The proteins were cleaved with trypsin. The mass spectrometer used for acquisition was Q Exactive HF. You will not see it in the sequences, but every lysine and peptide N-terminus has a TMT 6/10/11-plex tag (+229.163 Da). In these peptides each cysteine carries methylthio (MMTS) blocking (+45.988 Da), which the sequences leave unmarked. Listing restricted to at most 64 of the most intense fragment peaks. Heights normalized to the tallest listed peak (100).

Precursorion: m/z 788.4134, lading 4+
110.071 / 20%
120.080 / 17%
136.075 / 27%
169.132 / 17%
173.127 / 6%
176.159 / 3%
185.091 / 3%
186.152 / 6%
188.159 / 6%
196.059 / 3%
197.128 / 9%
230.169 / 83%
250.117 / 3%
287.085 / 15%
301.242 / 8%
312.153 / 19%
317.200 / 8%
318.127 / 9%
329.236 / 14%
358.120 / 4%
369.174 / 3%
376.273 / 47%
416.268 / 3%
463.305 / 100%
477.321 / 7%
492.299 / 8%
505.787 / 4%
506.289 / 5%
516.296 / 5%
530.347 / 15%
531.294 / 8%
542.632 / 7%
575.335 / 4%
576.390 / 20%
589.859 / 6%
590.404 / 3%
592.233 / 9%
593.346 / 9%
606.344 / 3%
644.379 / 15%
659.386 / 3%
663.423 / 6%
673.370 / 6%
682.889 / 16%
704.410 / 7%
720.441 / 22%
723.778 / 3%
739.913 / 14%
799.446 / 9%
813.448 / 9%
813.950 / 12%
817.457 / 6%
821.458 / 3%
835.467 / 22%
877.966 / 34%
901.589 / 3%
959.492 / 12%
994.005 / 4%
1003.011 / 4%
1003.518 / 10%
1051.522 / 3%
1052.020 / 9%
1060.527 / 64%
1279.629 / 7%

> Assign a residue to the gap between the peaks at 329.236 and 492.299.
Gap 163.063: tyrosine (Y), residue mass 163.063.

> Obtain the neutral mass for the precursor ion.
The value is 3149.624 Da, the product of (m/z − 1.00728) and 4.

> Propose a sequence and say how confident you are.
VYTVEKADNFEYSDPVDGSISK [secure, 99%]

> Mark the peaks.
463.305 y2
230.169 intact tag
1060.527 b14++
376.273 y1
877.966 b11++
136.075 imm Y
720.441 y5
835.467 y6
576.390 y3
312.153 internal DPV
169.132 internal PV-CO
120.080 imm F
682.889 b8++
739.913 b9++
329.236 b1
813.950 b10++ 13C
959.492 b12++
813.448 b10++
197.128 internal PV
1052.020 b14-NH3++
593.346 b3
301.242 a1
492.299 b2
663.423 y4
673.370 internal EKAD
817.457 y6-H2O
589.859 b6++
516.296 y8++
994.005 b13-H2O++
575.335 b3-H2O
1003.011 b13++
821.458 b5
1051.522 b14-H2O++
369.174 internal PVDG